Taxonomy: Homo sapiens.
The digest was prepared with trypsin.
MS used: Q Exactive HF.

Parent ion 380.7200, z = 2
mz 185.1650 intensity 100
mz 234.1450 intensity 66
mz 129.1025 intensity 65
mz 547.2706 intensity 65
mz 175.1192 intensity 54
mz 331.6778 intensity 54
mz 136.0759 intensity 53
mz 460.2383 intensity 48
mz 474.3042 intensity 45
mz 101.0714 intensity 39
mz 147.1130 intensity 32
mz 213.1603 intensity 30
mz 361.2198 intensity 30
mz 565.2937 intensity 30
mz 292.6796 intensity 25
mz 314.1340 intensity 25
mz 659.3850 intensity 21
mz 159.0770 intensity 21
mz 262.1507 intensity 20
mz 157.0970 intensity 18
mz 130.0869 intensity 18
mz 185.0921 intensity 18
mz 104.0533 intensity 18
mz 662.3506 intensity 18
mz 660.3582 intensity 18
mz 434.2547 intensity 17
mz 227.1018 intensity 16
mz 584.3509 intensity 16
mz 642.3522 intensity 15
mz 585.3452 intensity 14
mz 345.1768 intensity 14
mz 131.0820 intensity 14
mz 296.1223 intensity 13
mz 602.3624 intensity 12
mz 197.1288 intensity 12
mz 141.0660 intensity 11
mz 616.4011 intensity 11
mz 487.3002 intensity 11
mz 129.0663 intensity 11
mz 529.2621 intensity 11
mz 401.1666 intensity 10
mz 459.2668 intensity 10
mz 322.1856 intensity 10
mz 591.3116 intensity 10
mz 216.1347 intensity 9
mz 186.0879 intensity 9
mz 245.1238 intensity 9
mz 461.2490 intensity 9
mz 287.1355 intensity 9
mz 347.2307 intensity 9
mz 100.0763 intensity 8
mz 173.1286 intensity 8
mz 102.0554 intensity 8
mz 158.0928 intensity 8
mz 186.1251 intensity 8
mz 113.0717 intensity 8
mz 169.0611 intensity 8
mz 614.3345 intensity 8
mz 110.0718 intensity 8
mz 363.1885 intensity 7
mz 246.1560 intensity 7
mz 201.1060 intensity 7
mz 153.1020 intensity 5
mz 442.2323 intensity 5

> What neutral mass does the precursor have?
From (m/z − 1.00728) × 2 we get 759.425 Da.

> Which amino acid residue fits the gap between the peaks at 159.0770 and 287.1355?
The gap equals 128.0585 and corresponds to glutamine (Q), which has a residue mass of 128.0586.

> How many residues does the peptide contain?
Number of residues: 7.

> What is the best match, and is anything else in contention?
TGQLVSR - 99%

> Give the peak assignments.
175.1192 is y1+, 262.1507 is y2+, 361.2198 is y3+, 474.3042 is y4+, 602.3624 is y5+, 659.3850 is y6+, 159.0770 is b2+, 287.1355 is b3+, 158.0928 is y1-NH3+, 245.1238 is y2-NH3+, 584.3509 is y5-H2O+, 292.6796 is y5-H2O++, 642.3522 is y6-NH3+, 141.0660 is b2-H2O+, 131.0820 is a2+, 101.0714 is imm(Q)